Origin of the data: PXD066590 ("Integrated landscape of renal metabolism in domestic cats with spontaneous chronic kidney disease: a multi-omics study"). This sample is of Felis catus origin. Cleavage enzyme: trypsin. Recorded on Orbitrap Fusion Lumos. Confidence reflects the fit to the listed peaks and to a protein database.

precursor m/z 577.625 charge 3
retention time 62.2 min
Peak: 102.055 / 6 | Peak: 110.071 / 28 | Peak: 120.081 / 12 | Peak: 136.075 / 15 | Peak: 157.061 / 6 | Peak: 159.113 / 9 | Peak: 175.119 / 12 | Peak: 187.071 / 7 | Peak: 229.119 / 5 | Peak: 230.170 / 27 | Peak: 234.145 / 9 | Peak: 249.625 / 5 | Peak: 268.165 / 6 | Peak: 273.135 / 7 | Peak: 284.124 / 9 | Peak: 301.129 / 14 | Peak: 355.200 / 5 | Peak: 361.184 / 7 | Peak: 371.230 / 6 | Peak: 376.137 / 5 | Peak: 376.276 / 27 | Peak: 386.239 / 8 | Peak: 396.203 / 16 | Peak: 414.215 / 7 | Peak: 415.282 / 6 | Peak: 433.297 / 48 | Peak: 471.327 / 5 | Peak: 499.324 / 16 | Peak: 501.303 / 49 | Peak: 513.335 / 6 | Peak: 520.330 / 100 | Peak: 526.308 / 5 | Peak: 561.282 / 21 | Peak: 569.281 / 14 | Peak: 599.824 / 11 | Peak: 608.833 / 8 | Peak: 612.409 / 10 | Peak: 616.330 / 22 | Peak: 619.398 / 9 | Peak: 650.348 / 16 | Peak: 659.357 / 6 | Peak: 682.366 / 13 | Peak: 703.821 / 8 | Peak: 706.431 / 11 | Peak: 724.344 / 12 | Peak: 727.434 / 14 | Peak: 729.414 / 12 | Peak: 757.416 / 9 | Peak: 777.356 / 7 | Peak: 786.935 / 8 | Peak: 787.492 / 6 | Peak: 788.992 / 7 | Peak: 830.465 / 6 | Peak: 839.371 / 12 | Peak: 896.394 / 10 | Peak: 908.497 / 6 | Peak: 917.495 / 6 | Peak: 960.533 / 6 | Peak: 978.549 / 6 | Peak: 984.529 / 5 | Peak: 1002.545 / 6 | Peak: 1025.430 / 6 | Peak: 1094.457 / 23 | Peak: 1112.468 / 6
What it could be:
* HYLFYDGESVSGK(+229.16)	secure, 99%
Mods: a TMT 6/10/11-plex tag on K13
Chemical formula: C77[13C]4H116N17[15N]O24
Matched intensity: 52%
Bonds covered: 11 of 12
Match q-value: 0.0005
Protein: VPS26, retromer complex component A (VPS26A, A0ABI7Y685)
Position in protein: 72-84
Species: Felis catus
Precursor neutral mass: 1729.853 Da
Residues the ladder does not order: H1-Y2
What each peak is: 102.055 [Imm-E]; 110.071 [Imm-H]; 120.081 [Imm-F]; 136.075 [Imm-Y]; 187.071 [internal-GE]; 230.170 [tag ion]; 273.135 [a2+]; 301.129 [b2+]; 376.276 [y1+]; 396.203 [b3-H2O+]; 414.215 [b3+]; 433.297 [y2+]; 520.330 [y3+]; 561.282 [b4+]; 619.398 [y4+]; 706.431 [y5+]; 724.344 [b5+]; 839.371 [b6+]; 896.394 [b7+]; 1025.430 [b8+]; 1094.457 [b9-H2O+]; 1112.468 [b9+]